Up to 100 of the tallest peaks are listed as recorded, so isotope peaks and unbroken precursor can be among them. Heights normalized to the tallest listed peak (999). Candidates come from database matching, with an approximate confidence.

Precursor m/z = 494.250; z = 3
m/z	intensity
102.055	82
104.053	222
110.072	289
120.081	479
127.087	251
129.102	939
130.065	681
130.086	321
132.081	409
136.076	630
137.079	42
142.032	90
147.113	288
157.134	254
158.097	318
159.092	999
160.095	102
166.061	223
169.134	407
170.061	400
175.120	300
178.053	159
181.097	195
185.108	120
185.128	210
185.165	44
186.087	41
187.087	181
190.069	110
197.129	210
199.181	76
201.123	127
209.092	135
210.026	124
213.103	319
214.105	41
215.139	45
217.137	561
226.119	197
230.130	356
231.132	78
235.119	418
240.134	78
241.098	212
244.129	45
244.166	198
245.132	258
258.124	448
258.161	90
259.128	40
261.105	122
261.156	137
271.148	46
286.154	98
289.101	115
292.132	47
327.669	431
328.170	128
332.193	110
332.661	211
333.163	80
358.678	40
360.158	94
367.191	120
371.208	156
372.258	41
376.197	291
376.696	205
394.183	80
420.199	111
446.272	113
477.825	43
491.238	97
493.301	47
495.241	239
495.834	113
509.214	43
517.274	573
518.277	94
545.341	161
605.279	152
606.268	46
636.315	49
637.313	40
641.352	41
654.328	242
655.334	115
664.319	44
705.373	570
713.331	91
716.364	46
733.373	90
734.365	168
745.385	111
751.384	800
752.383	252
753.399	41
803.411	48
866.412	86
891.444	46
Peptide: WALMIDPHGQANK
Confidence in the match: very strong, 99%
Modified residues: none
Elemental formula: C66H101N19O18S
Monoisotopic mass: 1479.7293 Da
Share of listed intensity explained: 42%
Source protein: Dynein axonemal heavy chain 3 (DNAH3, Q8TD57)
Organism: Homo sapiens
Neutral mass: 1479.728 Da
Peak labels:
104.053: Imm-M
110.072: Imm-H
129.102: y1-H2O
130.086: y1-NH3
147.113: y1
159.092: Imm-W
160.095: Imm-W isotope
230.130: a2
231.132: a2 isotope
244.129: y2-NH3
258.124: b2
259.128: b2 isotope
261.156: y2
327.669: y6^2
328.170: y6^2 isotope
332.193: y3
360.158: int(MID)
371.208: b3
376.197: y7^2
376.696: y7^2 isotope
394.183: int(HGQA)
420.199: int(PHGQ)
491.238: int(PHGQA)
517.274: y5
518.277: y5 isotope
605.279: int(PHGQAN)
654.328: y6
655.334: y6 isotope
734.365: y7-NH3
751.384: y7
752.383: y7 isotope
866.412: y8

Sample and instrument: Sample origin: Homo sapiens. Experimental condition: material: ejaculated spermatozoa. Digestion enzyme: trypsin. Precursor fragmentation: HCD.